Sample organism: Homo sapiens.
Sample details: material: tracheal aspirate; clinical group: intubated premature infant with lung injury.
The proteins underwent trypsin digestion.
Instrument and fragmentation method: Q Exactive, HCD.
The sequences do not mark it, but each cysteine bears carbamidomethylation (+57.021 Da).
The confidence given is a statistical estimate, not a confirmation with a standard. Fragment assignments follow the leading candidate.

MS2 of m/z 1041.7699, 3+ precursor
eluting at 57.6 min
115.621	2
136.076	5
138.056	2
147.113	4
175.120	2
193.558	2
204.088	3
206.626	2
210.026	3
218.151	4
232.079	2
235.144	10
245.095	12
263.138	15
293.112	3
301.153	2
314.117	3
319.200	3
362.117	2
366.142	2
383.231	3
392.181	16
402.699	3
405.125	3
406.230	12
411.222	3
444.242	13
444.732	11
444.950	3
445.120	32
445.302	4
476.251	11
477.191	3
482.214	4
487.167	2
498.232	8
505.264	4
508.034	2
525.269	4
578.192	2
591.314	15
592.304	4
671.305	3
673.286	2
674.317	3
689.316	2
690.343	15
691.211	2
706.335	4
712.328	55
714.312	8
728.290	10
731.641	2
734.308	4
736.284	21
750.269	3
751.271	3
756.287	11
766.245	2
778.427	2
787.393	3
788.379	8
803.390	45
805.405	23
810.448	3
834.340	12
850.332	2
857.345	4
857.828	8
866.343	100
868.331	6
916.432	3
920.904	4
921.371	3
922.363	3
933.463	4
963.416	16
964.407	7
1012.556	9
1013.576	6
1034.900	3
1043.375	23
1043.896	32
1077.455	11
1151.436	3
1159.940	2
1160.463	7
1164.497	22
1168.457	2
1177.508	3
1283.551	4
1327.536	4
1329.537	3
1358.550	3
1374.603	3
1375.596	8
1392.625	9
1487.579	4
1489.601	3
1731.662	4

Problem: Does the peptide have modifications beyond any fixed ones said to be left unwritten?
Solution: Yes, record oxidation on M14.

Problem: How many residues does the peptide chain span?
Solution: 27 residues.

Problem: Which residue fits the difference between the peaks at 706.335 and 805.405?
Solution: The match is valine (V): gap 99.070, residue mass 99.068.

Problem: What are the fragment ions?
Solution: {"136.076": "immonium Y", "147.113": "y1", "218.151": "y2", "235.144": "a2", "245.095": "internal PM[Oxidation]", "263.138": "b2", "293.112": "internal YE", "319.200": "y3", "392.181": "b3", "405.125": "internal PM[Oxidation]C", "406.230": "y4", "482.214": "y9++", "505.264": "b4", "591.314": "y6", "592.304": "b5", "689.316": "b6-NH3", "706.335": "b6", "787.393": "b7-H2O", "788.379": "b7-NH3", "803.390": "y8", "805.405": "b7", "834.340": "y15-CH4SO++", "857.345": "y15-H2O++", "857.828": "y15-NH3++", "866.343": "y15++", "916.432": "b8-NH3", "921.371": "y16-H2O++", "933.463": "b8", "963.416": "y9", "1077.455": "y10", "1151.436": "y20-NH3++", "1159.940": "y20++", "1164.497": "y11", "1327.536": "y12", "1374.603": "b12-H2O", "1375.596": "b12-NH3", "1392.625": "b12", "1487.579": "y13", "1731.662": "y15"}

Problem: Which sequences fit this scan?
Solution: VYELSNVQEDSQPM[Oxidation]CYSNCPDGQSTAK
Posterior probability: 99%

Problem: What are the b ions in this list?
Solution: b2, b3, b4, b5, b6, b7, b8 and b12.

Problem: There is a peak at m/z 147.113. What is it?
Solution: Ion: y1. m/z: 147.113. Corresponds to the last residue (K), charge 1+.

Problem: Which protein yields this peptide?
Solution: Intercellular adhesion molecule 1 (ICAM1, P05362), residues 78 to 104.

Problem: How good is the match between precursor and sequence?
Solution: Computed m/z 1041.7707, giving -0.8 ppm error.